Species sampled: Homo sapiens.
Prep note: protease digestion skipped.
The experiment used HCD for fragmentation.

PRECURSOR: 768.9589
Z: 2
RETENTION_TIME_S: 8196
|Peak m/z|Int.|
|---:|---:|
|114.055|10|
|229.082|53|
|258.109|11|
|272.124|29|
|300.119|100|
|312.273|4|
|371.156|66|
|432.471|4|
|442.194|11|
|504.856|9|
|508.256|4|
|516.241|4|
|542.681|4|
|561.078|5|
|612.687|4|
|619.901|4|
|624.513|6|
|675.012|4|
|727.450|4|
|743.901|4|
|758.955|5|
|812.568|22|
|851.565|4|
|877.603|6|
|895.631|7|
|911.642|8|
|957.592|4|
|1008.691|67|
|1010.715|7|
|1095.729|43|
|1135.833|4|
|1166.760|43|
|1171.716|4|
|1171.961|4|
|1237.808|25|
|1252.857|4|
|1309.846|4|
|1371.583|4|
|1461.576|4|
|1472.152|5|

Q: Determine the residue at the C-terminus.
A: Leucine or isoleucine, written L/I.

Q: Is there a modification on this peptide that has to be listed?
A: Yes, the following: acetylation on the N-terminus.

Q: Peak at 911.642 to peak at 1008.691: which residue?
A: The difference is 97.049, which corresponds to proline (P), residue mass 97.053.

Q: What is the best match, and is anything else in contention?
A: [Acetyl]-ADAAASPVGKRLLLL
Certainty: 0.99

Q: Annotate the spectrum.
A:
| m/z | ion |
|---|---|
| 114.055 | b1+ |
| 229.082 | b2+ |
| 258.109 | internal DAA |
| 272.124 | a3+ |
| 300.119 | b3+ |
| 371.156 | b4+ |
| 442.194 | b5+ |
| 504.856 | y9++ |
| 812.568 | y7+ |
| 911.642 | y8+ |
| 1008.691 | y9+ |
| 1095.729 | y10+ |
| 1166.760 | y11+ |
| 1237.808 | y12+ |

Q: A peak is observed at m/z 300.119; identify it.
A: m/z 300.119 is due to b3+, that is, the first 3 residues (ADA), charge 1+.

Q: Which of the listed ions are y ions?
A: y7, y8, y9, y10, y11 and y12.

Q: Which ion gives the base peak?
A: At m/z 300.119 the ion is b3+, which denotes the first 3 residues (ADA), charge 1+.